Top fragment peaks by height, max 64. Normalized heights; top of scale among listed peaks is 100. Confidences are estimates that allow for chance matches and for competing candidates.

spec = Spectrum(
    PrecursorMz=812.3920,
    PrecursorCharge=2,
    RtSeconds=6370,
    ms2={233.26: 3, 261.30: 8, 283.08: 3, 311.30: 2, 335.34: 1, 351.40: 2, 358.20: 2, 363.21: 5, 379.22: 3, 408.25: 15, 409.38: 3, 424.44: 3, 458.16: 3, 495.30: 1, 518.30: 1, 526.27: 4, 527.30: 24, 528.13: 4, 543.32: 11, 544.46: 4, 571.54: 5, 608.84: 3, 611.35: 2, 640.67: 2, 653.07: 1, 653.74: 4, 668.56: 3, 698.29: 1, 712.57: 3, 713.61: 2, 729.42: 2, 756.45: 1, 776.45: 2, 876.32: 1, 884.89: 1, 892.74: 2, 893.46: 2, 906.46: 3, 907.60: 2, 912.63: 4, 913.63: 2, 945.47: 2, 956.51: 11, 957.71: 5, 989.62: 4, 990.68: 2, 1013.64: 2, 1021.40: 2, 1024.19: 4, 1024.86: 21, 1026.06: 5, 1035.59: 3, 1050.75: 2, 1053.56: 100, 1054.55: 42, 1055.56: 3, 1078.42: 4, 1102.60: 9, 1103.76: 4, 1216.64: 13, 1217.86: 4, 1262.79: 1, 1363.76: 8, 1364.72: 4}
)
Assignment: LFFYPPFTTM(ox)SKE
ID confidence: 99%
PTMs: oxidation on M10
Chemical formula: C79H110N14O21S
Calculated mass: 1622.7691 Da
Precursor mass error: +0.2 ppm
Explained intensity: 68%
Bonds covered: 7 of 12
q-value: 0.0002
Protein: Vesicle-associated membrane protein-associated protein scs2 (scs2, O60119)
Position in protein: 9-21
Taxon: Schizosaccharomyces pombe
Precursor neutral mass: 1622.769 Da
Peak assignments:
a2 233.26
b2 261.30
y3 363.21
b3 408.25
b3 iso1 409.38
y9^2 527.30
a4 543.32
b4 571.54
y10^2 608.84
y5 611.35
b5 668.56
y6 712.57
y6 iso1 713.61
b7 912.63
b7 iso1 913.63
y8 956.51
b8 1013.64
y9-18 1035.59
y9 1053.56
y9 iso1 1054.55
y10 1216.64
y11 1363.76
y11 iso1 1364.72

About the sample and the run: Species: Schizosaccharomyces pombe OY26. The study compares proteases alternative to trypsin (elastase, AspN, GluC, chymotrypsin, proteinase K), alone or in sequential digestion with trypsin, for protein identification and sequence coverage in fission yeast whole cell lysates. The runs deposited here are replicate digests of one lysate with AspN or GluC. Recorded for this sample: strain: oy26; material: whole cell lysate; extract: in-gel digest with GluC. The protease used was Glu-C. Acquisition: CID on LTQ Orbitrap Elite. MS2 resolution: low (0.5 m/z tolerance).